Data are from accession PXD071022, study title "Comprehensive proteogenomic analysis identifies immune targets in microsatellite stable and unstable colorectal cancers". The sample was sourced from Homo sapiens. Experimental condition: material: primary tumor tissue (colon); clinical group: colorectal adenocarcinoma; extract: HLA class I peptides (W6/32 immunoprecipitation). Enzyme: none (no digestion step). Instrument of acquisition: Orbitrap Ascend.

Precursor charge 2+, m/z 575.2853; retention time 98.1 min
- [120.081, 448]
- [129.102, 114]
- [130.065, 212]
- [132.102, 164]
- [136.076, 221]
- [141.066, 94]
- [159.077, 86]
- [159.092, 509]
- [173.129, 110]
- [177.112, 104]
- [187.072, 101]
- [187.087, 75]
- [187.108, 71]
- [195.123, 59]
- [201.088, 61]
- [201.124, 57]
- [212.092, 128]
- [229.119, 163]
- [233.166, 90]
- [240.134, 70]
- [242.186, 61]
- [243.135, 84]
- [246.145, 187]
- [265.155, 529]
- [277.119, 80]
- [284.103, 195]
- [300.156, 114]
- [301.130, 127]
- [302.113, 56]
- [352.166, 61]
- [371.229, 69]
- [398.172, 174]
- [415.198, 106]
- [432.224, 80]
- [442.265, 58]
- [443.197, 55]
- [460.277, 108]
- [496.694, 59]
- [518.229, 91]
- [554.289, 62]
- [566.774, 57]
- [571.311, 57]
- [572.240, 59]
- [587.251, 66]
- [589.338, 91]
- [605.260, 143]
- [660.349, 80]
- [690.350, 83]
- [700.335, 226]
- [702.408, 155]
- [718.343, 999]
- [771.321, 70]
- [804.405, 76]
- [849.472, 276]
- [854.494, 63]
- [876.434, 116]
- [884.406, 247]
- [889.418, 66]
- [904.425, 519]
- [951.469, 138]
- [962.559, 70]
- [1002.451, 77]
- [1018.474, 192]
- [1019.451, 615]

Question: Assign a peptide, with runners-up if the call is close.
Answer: KEMESIWNL
Reliability: 99%

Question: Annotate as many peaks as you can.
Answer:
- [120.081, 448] unknown
- [129.102, 114] unknown
- [130.065, 212] unknown
- [132.102, 164] y1
- [136.076, 221] unknown
- [141.066, 94] unknown
- [159.077, 86] unknown
- [159.092, 509] Imm-W
- [173.129, 110] unknown
- [177.112, 104] unknown
- [187.072, 101] unknown
- [187.087, 75] unknown
- [187.108, 71] unknown
- [195.123, 59] unknown
- [201.088, 61] unknown
- [201.124, 57] unknown
- [212.092, 128] unknown
- [229.119, 163] y2-NH3
- [233.166, 90] unknown
- [240.134, 70] b2-H2O
- [242.186, 61] unknown
- [243.135, 84] unknown
- [246.145, 187] y2
- [265.155, 529] unknown
- [277.119, 80] unknown
- [284.103, 195] unknown
- [300.156, 114] unknown
- [301.130, 127] unknown
- [302.113, 56] unknown
- [352.166, 61] unknown
- [371.229, 69] unknown
- [398.172, 174] unknown
- [415.198, 106] y3-NH3
- [432.224, 80] y3
- [442.265, 58] unknown
- [443.197, 55] unknown
- [460.277, 108] unknown
- [496.694, 59] unknown
- [518.229, 91] b4
- [554.289, 62] unknown
- [566.774, 57] precursor-NH3 2+
- [571.311, 57] unknown
- [572.240, 59] unknown
- [587.251, 66] b5-H2O
- [589.338, 91] unknown
- [605.260, 143] b5
- [660.349, 80] unknown
- [690.350, 83] a6
- [700.335, 226] b6-H2O
- [702.408, 155] unknown
- [718.343, 999] b6
- [771.321, 70] unknown
- [804.405, 76] unknown
- [849.472, 276] unknown
- [854.494, 63] unknown
- [876.434, 116] a7
- [884.406, 247] unknown
- [889.418, 66] unknown
- [904.425, 519] b7
- [951.469, 138] unknown
- [962.559, 70] unknown
- [1002.451, 77] unknown
- [1018.474, 192] b8
- [1019.451, 615] unknown

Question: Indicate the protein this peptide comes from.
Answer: FMR1-interacting protein NUFIP2 (NUFIP2, Q7Z417), residues 667 to 675.

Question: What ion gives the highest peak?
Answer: mz=718.343; ion=b6; description=the first 6 residues (KEMESI), charge 1+